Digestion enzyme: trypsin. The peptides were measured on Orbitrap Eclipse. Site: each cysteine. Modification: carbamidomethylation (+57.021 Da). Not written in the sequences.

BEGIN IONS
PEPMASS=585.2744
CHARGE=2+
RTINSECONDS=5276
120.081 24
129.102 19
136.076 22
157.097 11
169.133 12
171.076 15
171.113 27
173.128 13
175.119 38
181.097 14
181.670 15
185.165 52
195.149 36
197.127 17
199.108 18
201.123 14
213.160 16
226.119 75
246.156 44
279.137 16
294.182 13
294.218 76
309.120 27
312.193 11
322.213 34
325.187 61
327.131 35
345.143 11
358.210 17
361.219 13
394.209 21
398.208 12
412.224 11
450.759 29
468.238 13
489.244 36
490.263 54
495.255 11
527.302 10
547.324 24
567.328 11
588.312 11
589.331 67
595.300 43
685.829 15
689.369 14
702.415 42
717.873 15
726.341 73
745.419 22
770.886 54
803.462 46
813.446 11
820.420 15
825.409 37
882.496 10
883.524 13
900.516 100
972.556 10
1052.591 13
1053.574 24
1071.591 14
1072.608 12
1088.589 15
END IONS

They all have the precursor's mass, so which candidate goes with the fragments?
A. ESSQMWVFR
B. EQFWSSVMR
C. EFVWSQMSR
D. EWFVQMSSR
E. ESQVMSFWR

Option E, ESQVMSFWR.

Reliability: 99%
Ions assigned: 120.081 -> immonium F, 175.119 -> y1, 327.131 -> b3-18, 345.143 -> b3, 595.300 -> y4, 726.341 -> y5, 825.409 -> y6